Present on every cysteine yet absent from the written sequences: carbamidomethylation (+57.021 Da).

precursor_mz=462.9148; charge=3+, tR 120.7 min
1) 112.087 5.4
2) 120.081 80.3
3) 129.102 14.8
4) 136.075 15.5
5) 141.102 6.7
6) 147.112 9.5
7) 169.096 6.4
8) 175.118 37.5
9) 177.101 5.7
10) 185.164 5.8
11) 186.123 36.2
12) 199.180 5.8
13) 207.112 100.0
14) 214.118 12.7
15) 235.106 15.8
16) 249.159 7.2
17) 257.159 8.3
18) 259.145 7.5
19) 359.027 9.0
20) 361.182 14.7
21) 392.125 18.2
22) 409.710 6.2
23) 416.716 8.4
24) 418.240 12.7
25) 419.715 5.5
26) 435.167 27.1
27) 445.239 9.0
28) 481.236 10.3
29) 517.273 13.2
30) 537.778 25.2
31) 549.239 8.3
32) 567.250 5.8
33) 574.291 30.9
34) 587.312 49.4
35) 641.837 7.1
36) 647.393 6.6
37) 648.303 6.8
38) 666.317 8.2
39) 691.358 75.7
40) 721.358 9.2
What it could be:
- NVVLELSDGERR: 0.99
Modified residues: none
Formula: C57H99N19O21
Monoisotopic mass: 1385.7263 Da
Cleavages seen: 6 of 11
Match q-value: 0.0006
Measured neutral mass: 1385.723 Da
Order not fixed by the main ion series: N1-V2, L6-D8, G9-R11
Labelled peaks:
m/z 587.312: y10^2+
m/z 175.118: y1
m/z 186.123: a2
m/z 537.778: y9^2+
m/z 214.118: b2
m/z 481.236: y8^2+
m/z 416.716: y7^2+
m/z 259.145: y4^2+
m/z 112.087: immonium R-NH3

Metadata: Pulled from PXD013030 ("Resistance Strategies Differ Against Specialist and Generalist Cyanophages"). Recorded for this sample: organism: Synechococcus; treatment: cyanophage infection. Proteins were proteolysed with trypsin. The spectra come from Q Exactive, and fragmentation was by HCD.